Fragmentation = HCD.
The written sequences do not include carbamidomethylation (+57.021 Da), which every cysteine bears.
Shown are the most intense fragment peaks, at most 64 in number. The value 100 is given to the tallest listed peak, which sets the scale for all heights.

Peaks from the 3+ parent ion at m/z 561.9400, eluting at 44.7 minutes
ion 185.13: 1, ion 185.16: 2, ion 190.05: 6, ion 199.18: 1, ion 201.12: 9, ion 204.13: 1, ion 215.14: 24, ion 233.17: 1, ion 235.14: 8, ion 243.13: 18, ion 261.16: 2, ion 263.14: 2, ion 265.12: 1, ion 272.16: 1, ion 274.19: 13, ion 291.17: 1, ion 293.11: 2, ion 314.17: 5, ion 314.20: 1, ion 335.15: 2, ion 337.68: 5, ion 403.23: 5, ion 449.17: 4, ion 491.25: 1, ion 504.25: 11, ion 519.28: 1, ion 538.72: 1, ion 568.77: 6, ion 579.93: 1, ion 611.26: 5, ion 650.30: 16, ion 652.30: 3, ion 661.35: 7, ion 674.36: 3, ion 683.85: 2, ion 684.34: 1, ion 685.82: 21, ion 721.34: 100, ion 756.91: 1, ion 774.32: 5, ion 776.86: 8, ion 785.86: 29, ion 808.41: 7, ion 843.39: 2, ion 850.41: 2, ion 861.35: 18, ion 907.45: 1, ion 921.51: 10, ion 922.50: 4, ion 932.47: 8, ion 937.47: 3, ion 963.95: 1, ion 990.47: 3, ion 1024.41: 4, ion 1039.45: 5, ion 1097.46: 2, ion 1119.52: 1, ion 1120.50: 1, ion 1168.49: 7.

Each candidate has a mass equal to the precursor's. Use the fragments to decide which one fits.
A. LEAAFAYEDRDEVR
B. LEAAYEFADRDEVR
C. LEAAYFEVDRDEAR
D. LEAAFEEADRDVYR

B, sequence LEAAYEFADRDEVR. The matched b and y ions number 10 for A, 12 for B, 7 for C and 6 for D.

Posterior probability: 99%
Interpreted peaks:
- y2, 274.19
- y3, 403.23
- y5, 674.36
- y5^2+, 337.68
- y8^2+, 504.25
- y9^2+, 568.77
- y10^2+, 650.30
- y11^2+, 685.82
- y12^2+, 721.34
- y13^2+, 785.86
- b2, 243.13
- b3, 314.17
- y7-17, 843.39
- y8-17, 990.47
- y13-18^2+, 776.86
- a2, 215.14
- int. YE-28, 265.12
- int. YE, 293.11